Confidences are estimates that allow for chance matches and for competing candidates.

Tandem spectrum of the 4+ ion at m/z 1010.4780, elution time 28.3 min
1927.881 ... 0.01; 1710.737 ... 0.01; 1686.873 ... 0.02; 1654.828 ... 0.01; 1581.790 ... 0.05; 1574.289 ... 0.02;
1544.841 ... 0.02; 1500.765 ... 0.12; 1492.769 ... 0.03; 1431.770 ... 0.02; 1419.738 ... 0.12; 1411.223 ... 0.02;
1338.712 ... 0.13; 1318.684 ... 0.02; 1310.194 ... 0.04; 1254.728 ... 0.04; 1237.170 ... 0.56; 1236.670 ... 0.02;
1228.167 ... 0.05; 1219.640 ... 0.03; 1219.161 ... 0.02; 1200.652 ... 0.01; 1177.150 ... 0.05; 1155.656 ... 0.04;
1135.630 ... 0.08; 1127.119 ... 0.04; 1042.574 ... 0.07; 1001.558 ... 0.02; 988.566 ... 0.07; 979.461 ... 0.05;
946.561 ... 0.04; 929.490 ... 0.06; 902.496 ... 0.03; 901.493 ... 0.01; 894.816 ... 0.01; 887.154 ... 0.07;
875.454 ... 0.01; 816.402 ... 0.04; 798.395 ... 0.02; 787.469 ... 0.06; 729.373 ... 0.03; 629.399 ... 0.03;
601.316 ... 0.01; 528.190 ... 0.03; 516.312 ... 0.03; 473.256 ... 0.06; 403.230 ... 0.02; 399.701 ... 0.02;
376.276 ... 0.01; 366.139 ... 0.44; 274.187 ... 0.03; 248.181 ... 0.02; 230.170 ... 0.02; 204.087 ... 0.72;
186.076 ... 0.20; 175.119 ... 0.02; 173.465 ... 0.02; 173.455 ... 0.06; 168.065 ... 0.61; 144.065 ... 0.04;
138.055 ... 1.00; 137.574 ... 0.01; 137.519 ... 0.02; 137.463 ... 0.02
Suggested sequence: [TMT6plex]-QDQQSIILVN[Glycan:HexNAc4Hex5Fuc1]DSAILEVR
How sure: good
Modifications: a TMT 6/10/11-plex tag on the N-terminus and an N-glycan of composition HexNAc4Hex5Fuc1 on N10
Monoisotopic mass: 4037.8876 Da
Precursor mass error: -1.2 ppm
Source protein: Sperm acrosome membrane-associated protein 1 (SPACA1, Q9HBV2)
Location: 156-173
Species: Homo sapiens
Neutral mass: 4037.883 Da
Order taken from the database: Q1-D2, S12-A13
Matched peaks: [(138.06, "ox HexNAc fragment"), (144.07, "ox HexNAc fragment"), (168.07, "ox HexNAc-2H2O"), (175.12, "y1"), (186.08, "ox HexNAc-H2O"), (204.09, "ox HexNAc"), (230.17, "tag ion"), (274.19, "y2"), (366.14, "ox HexHexNAc"), (403.23, "y3"), (473.26, "b2"), (516.31, "y4"), (528.19, "ox Hex2HexNAc"), (601.32, "b3"), (629.40, "y5"), (729.37, "b4"), (787.47, "y7"), (798.40, "b5-18"), (816.40, "b5"), (901.49, "a6"), (902.50, "y8"), (929.49, "b6"), (1042.57, "b7"), (1135.63, "Y0^2"), (1155.66, "b8"), (1237.17, "Y1^2"), (1254.73, "b9"), (1310.19, "Y1+Fuc^2"), (1338.71, "Y2^2"), (1419.74, "Y3^2"), (1500.77, "Y4^2"), (1581.79, "Y5^2")]

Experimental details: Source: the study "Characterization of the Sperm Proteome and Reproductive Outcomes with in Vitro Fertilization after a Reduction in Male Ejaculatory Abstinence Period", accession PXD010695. Species of origin: Homo sapiens. Recorded for this sample: material: sperm from semen; clinical group: normal. Protease used: trypsin. The instrument was Orbitrap Fusion, and the fragmentation method was HCD.